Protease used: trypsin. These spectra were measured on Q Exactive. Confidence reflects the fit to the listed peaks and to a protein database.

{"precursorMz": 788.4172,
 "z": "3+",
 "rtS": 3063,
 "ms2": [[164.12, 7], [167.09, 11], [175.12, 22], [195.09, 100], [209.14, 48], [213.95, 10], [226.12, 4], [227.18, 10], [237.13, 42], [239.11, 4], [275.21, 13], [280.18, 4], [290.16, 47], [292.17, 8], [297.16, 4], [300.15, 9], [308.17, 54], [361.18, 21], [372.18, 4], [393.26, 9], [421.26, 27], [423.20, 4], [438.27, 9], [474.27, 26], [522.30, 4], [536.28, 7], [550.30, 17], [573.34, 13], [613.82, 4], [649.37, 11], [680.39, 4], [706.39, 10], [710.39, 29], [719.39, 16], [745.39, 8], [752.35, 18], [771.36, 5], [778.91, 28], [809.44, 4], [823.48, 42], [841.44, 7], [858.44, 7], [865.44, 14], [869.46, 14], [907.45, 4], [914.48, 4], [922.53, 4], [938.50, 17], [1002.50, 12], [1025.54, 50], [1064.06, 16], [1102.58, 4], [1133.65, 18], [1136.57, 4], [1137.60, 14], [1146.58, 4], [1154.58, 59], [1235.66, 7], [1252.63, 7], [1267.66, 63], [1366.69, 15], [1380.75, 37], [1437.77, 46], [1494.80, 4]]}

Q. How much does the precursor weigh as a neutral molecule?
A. 2362.230 Da, from (m/z − 1.00728) × 3.

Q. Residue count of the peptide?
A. A total of 20 residues.

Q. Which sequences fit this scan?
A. HVGELLGYKNDSQLEELYKK [high]

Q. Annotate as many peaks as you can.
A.
  209.14 a2
  237.13 b2
  275.21 y2
  300.15 int(GEL)
  372.18 int(LEE)
  423.20 b4
  438.27 y3
  536.28 b5
  613.82 b11^2
  649.37 b6
  680.39 y5
  706.39 b7
  809.44 y6
  869.46 b8
  914.48 y15^2
  922.53 y7
  1064.06 y18^2
  1137.60 y9
  1252.63 y10
  1366.69 y11
  1494.80 y12
Likely interfering peptide: HGLLESDIHVLGER (2+, m/z 787.92): y1 175.12, b2 195.09, b3 308.17, y3 361.18, b4 421.26, y4 474.27, b5 550.30, y5 573.34, y6 710.39, b7 752.35, y7 823.48, b8 865.44, y8 938.50, b9 1002.50, y9 1025.54, y10 1154.58, y11 1267.66, y12 1380.75, y13 1437.77